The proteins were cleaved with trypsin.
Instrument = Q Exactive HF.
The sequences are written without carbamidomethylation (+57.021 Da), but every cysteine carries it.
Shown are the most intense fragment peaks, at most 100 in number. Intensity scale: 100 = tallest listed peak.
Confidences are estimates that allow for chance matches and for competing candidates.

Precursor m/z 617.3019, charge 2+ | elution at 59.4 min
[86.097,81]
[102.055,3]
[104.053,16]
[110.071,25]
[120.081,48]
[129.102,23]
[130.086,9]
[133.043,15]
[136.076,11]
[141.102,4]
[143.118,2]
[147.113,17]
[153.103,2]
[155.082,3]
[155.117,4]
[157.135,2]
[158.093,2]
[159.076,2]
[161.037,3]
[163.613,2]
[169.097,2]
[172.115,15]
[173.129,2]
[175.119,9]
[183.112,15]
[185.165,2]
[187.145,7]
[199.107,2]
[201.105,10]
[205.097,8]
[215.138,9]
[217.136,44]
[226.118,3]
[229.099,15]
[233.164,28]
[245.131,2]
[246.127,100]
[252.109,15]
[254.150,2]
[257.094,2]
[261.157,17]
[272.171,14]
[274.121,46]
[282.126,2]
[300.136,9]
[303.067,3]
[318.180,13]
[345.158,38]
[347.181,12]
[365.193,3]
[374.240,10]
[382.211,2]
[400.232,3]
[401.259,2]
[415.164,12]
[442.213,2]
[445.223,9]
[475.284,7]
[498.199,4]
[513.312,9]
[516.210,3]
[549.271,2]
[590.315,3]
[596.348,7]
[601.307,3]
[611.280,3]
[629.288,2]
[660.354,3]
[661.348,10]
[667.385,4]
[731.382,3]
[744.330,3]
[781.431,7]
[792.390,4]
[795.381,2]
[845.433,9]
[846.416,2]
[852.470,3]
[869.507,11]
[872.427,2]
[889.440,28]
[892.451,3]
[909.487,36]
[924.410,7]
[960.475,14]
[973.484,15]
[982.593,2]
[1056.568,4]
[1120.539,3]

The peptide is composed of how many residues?
Residues: 11.

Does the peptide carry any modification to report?
None.

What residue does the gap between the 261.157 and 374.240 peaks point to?
The interval measures 113.083 and matches leucine or isoleucine (L/I), residue mass 113.084.

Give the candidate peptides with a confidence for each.
CLAPMADTLNK - almost certain, 99%

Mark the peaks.
imm(L/I) 86.097, imm(M) 104.053, y1-H2O 129.102, y1-NH3 130.086, a1 133.043, int. AP-CO 141.102, y1 147.113, int. AP 169.097, int. TL-CO 187.145, int. PM-CO 201.105, int. TL 215.138, int. PM 229.099, a2 246.127, y2 261.157, b2 274.121, int. APM 300.136, b3 345.158, y3 374.240, int. PMAD 415.164, b4 442.213, y8++ 445.223, y4 475.284, int. PMADT 516.210, y5 590.315, y6 661.348, y7 792.390, y8-NH3 872.427, y8 889.440, y9 960.475

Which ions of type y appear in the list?
y1, y2, y3, y4, y5, y6, y7, y8 and y9.

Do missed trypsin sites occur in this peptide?
No missed sites.

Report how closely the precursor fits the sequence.
The calculated m/z equals 617.3019; accordingly, the error equals -0.1 ppm.

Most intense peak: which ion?
The peak at m/z 246.127 is a2: the first 2 residues (CL), charge 1+, minus CO.